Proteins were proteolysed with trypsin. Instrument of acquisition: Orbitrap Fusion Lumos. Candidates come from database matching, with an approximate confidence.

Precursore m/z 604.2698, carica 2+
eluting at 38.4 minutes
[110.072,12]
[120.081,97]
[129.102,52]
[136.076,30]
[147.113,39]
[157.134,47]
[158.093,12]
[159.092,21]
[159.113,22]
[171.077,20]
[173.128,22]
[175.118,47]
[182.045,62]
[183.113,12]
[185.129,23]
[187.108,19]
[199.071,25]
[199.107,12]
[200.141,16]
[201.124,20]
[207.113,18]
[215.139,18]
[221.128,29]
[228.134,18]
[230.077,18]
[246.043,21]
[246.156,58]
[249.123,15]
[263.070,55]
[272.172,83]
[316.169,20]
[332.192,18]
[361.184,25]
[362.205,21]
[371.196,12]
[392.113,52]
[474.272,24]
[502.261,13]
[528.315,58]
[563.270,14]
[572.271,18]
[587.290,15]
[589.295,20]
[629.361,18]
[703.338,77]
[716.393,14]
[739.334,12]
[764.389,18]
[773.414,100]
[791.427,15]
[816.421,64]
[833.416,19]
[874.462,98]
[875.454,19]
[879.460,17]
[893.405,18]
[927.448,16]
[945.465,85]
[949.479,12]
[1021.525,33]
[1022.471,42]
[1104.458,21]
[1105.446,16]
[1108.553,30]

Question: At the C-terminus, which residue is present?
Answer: R (arginine).

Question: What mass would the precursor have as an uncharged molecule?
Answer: Take the m/z, subtract 1.00728, multiply what remains by 2, and you get 1206.525 Da.

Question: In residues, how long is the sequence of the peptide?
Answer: Residue count: 10.

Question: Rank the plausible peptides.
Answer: DM[+15.9949]ELNDLN[+0.9840]AR, 99%

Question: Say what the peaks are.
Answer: y1-NH3 158.093, y1 175.118, b2-CH4SO 199.071, y2 246.156, b2 263.070, y3 361.184, b3 392.113, y4 474.272, y5-NH3 572.271, y5 589.295, y6 703.338, y7 816.421, y8-H2O 927.448, y8 945.465

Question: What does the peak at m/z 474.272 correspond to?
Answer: The m/z 474.272 peak is y4, meaning the last 4 residues (LNAR), charge 1+.